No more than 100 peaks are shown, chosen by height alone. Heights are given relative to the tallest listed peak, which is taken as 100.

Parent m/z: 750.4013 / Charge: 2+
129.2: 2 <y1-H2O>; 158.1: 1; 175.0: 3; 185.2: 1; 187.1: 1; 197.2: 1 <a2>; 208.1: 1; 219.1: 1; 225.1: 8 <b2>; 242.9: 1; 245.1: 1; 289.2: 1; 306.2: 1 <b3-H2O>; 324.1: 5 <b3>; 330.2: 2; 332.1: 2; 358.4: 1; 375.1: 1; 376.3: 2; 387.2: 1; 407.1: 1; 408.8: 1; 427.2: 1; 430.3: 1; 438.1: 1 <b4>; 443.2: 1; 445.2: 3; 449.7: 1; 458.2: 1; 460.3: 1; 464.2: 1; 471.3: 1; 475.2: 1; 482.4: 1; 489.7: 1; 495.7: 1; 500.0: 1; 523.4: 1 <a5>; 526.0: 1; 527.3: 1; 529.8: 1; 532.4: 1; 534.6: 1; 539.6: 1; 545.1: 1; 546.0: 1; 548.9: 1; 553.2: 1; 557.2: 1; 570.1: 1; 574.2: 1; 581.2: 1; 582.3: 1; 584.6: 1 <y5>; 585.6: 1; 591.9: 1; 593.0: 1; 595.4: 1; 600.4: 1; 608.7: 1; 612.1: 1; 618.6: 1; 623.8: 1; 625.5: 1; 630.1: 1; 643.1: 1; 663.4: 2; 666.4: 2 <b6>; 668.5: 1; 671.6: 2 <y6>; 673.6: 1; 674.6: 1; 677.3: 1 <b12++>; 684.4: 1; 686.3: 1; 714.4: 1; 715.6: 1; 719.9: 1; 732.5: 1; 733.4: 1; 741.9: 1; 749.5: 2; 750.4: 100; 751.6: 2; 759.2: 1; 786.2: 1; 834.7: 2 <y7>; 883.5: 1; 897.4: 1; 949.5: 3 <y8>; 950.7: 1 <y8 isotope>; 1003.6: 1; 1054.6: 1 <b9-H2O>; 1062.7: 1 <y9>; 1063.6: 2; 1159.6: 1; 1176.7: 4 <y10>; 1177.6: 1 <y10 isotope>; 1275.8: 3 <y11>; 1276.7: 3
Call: SHVNIDYSRPAIK
Conf.: 0.99
PTMs: none
Molecular formula: C66H106N20O20
Monoisotopic mass: 1498.7892 Da
Precursor error: -0.8 ppm
Intensity explained: 17%
Bond coverage: 8 of 12
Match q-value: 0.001
Source protein: Uncharacterized protein (Ccel_0402, B8I5X0)
Organism: Ruminiclostridium cellulolyticum
Order not shown by the fragments: S1-H2, R9-I12

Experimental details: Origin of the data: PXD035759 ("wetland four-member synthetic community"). Sample conditions: organism: Ruminiclostridium cellulolyticum + Desulfovibrio vulgaris + Methanospirillum hungatei + Methanosaeta concilii; strain: H10 + Hildenborough + JF-1 + GP6; material: cells (quad-culture cell pellet); medium: modified VM medium with 10 g/L cellulose. The protease here was trypsin. MS2 spectra: HCD, acquired on LTQ Orbitrap Elite. Low-resolution MS/MS; allow 0.5 m/z on fragment masses.